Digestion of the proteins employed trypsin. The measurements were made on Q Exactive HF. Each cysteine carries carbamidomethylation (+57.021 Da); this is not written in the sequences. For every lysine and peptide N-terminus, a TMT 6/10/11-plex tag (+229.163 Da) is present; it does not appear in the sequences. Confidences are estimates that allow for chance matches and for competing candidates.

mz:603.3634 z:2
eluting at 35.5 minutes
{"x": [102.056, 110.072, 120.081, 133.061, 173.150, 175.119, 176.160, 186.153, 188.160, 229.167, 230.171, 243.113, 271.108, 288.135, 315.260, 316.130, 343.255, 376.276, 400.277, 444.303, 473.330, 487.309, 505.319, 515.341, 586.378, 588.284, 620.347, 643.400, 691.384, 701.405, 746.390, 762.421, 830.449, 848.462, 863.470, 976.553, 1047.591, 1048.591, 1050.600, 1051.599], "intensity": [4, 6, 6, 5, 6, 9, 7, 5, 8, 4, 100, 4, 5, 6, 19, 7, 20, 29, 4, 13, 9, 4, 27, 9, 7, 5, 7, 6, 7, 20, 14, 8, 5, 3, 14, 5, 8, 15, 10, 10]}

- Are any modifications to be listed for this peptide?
  No reportable modification.

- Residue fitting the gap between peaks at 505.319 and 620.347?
  The observed gap, 115.028, agrees with the residue mass of aspartate (D), 115.027.

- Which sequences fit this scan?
  LTAADEK (firm)

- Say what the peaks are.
  102.056  immonium E
230.171  cleaved tag
315.260  a1
343.255  b1
376.276  y1
444.303  b2
487.309  y2-H2O
505.319  y2
515.341  b3
586.378  b4
620.347  y3
691.384  y4
701.405  b5
762.421  y5
830.449  b6
863.470  y6

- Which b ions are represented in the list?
  b1, b2, b3, b4, b5 and b6.

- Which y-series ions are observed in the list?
  y1, y2, y3, y4, y5 and y6.

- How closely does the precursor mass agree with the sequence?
  The calculated m/z is 603.3607, so the error is +4.4 ppm.